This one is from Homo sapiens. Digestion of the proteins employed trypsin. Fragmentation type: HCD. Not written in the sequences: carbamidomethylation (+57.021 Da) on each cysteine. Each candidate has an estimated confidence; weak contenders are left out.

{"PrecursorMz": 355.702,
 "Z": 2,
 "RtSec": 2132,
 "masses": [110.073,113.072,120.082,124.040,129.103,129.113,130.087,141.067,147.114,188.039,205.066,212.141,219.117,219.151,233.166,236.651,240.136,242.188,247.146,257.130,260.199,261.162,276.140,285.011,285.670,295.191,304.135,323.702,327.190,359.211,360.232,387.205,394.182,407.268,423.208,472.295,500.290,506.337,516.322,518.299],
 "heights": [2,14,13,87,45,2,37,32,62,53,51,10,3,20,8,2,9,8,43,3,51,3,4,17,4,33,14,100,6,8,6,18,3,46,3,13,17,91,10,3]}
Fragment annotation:
| m/z | ion |
|---|---|
| 120.082 | immonium F |
| 129.103 | y1-H2O |
| 130.087 | y1-NH3 |
| 141.067 | b2-CH4SO |
| 147.114 | y1 |
| 205.066 | b2 |
| 240.136 | b3-CH4SO |
| 242.188 | y2-H2O |
| 260.199 | y2 |
| 276.140 | a3 |
| 295.191 | y5-CH4SO^2+ |
| 304.135 | b3 |
| 323.702 | precursor-CH4SO^2+ |
| 327.190 | y5^2+ |
| 360.232 | internal VFL |
| 387.205 | b4-CH4SO |
| 394.182 | internal M(ox)VF |
| 407.268 | y3 |
| 500.290 | b5-CH4SO |
| 506.337 | y4 |
What it could be:
1. GM(ox)VFLK	99%
PTMs: oxidation on M2
Monoisotopic mass: 709.3833 Da
Share of listed intensity explained: 68%
Cleavages seen: 5 of 5
Order taken from the database: none